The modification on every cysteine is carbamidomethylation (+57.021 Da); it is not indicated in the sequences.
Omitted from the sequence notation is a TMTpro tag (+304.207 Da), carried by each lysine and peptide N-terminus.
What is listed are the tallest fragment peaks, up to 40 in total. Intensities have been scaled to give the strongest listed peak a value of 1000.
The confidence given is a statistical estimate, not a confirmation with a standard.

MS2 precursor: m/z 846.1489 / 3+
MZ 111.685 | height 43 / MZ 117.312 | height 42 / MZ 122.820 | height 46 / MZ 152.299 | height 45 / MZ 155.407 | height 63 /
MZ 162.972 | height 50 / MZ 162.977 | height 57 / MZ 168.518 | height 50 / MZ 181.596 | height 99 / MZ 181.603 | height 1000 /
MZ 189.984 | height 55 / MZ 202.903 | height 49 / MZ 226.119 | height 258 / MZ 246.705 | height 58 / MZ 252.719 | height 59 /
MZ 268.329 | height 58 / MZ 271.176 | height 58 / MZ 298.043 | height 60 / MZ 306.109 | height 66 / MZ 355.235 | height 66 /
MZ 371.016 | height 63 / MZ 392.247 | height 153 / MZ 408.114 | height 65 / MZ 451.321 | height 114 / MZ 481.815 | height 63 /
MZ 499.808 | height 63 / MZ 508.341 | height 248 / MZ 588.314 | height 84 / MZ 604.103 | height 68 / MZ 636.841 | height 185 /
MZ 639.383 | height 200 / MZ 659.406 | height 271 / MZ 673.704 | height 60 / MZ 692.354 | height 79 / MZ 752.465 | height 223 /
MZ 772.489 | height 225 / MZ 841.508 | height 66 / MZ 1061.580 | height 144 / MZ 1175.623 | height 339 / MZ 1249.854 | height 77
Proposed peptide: SPGLLSSDNPQLSALLMGK
Confidence in the match: 99%
PTMs: only the fixed ones | Calculated monoisotopic mass: 2535.4228 Da | Precursor mass error: +0.8 ppm | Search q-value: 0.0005 | Protein: Lysine-specific demethylase 6A (Kdm6a, O70546) | Taxon: Mus musculus | Precursor neutral mass: 2535.425 Da | Residues the ladder does not order: P2-L4, S6-D8, P10-L15
Annotation: b1 (392.25), y1 (451.32), y2 (508.34), y3 (639.38), b4 (659.41), y4 (752.47), b5 (772.49), b6-H2O (841.51), b8 (1061.58), b9 (1175.62)

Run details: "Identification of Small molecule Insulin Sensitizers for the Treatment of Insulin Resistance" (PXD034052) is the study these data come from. Species of origin: Mus musculus. Reduction, alkylation, SP3 cleanup, trypsin/Lys-C digestion, TMTpro-16plex labelling, pooling, basic pH reverse-phase fractionation (24 fractions, 12 analysed), stage-tip desalting, LC-MS/MS on Orbitrap Eclipse. Conditions of this sample: multiplex: pooled TMTpro-16plex channels of mixed experimental conditions. The peptides come from proteins digested with trypsin. Acquired on Orbitrap Eclipse with HCD.